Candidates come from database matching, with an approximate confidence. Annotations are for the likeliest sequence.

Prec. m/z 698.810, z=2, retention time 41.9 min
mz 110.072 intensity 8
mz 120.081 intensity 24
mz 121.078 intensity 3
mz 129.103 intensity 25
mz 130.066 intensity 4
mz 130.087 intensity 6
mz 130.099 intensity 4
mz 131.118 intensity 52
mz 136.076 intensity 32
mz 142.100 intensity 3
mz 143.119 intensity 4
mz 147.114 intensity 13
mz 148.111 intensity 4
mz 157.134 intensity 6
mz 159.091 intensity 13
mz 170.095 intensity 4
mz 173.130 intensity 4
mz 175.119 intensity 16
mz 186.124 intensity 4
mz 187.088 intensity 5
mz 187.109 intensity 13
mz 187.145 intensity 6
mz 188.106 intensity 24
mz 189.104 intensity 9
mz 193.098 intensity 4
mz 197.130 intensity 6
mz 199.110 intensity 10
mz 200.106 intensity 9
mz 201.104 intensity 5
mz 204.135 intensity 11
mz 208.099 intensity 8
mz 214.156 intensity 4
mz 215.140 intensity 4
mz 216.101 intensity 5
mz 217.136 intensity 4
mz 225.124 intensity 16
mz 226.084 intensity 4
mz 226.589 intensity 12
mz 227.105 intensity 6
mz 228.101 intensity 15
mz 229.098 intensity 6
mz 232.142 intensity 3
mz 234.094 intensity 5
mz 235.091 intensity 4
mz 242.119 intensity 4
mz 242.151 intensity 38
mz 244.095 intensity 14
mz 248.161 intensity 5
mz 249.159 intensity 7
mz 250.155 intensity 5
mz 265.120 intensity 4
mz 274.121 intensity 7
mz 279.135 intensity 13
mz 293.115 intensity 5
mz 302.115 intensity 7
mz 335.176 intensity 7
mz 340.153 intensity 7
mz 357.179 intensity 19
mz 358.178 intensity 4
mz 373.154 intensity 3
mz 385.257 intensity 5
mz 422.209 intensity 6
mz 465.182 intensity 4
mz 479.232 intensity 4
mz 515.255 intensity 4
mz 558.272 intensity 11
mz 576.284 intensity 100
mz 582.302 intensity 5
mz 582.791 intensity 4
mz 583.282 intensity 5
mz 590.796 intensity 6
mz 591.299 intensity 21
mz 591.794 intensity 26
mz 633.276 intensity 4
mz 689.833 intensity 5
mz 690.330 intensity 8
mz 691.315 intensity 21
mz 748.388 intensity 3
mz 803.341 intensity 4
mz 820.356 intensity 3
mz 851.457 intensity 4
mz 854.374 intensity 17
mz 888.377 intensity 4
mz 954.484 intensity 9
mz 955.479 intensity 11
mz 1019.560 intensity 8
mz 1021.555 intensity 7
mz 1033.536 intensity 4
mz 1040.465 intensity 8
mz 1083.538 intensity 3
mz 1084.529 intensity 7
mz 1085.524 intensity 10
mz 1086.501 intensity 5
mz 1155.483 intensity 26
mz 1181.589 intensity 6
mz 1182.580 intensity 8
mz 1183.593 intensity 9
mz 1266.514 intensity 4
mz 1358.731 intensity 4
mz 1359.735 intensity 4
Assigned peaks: y1 +K = 147.114 | y2 +G = 204.135 | y3 +M = 335.176 | y4 +S = 422.209 | y5 +G = 479.232 | y6 +P = 576.284 | y7 +N(+0.98) = 691.315 | y8 +Y = 854.374 | y9 +W = 1040.465 | y10 +D = 1155.483 | b2 +LQ = 242.151 | b3 +D = 357.179 | y1-H2O = 129.103 | y1-NH3 = 130.087 | y2-H2O = 186.124 | y2-NH3 = 187.109 | y6-H2O = 558.272 | y11-NH3 = 1266.514 | b2-NH3 = 225.124 | b3-NH3 = 340.153 | b6-H2O = 803.341 | a2 = 214.156 | internal-PGSM = 373.154 | internal-DWY = 465.182 | imm(Y) = 136.076 | imm(W) = 159.091
Putative peptide: LQDWYN(+0.98)PGSMGK
Confidence in the match: near certain
Molecular formula: C62H89N15O20S
Bond coverage: 10 of 11
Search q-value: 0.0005
Protein match: Photosystem I chlorophyll a/b-binding protein 3-1, chloroplastic (LHCA3, Q9SY97)
Location: 171-182
Organism: Arabidopsis thaliana
Observed mass: 1395.605 Da
Stretches of unproven order: L1-Q2

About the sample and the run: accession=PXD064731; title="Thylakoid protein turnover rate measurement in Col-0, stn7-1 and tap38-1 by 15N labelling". The sample was prepared from Arabidopsis thaliana. The sample: strain: Col-0; genotype: wild type; treatment: 15N metabolic labelling. Protein digestion was performed with trypsin. Acquired on Orbitrap Exploris 240 with HCD.